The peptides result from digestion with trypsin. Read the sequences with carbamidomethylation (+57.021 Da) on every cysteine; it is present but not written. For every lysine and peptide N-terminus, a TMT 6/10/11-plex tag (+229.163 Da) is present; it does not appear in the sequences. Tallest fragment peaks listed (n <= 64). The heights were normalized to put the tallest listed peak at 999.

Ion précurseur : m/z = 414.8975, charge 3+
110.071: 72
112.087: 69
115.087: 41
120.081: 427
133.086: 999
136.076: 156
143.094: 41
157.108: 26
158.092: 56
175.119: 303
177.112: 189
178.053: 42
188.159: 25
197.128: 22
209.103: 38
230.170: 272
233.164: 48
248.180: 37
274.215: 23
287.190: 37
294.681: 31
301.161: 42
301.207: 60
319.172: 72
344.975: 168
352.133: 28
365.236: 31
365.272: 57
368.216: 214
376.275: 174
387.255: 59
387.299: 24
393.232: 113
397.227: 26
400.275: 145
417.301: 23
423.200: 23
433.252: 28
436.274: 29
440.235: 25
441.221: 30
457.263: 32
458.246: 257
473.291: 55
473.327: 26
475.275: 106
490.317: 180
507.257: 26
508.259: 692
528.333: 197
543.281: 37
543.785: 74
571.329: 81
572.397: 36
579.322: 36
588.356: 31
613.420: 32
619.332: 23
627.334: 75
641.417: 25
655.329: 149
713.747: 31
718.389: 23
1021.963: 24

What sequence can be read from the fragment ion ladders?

Neutral mass 1241.671 Da (precursor m/z 414.8975, 3+).

Reading from the C-terminal end, the y series starts at water plus a proton (19.018):
y1 175.119: +156.101 = R
y ion 475.275: +300.156 = an open gap
y ion 588.356: +113.081 = L/I
Gap from the last y ion to MH+: 654.32 = an open gap

b ions, from the N-terminus, starting at a proton (1.007):
b1 393.232: +392.225 = Y with the terminal +229.16
b2 508.259: +115.027 = D
b3 655.329: +147.070 = F

What the steps support is YDFL[300.156 Da]R; they leave the rest open. Any L could be I.

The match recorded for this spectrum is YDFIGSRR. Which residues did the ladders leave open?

GSR accounts for the 300.156 gap (calc. 300.155).
The whole peptide comes to 1241.672 Da, against 1241.671 measured.

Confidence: 0.99
Ions assigned: 112.087 imm. R-NH3, 120.081 imm. F, 136.076 imm. Y, 157.108 y1-H2O, 158.092 y1-NH3, 175.119 y1, 230.170 cleaved tag, 294.681 y5++, 301.161 internal GSR, 365.236 a1, 368.216 y6++, 393.232 b1, 457.263 y4-H2O, 458.246 y4-NH3, 475.275 y4, 508.259 b2, 571.329 y5-NH3, 588.356 y5, 627.334 a3, 655.329 b3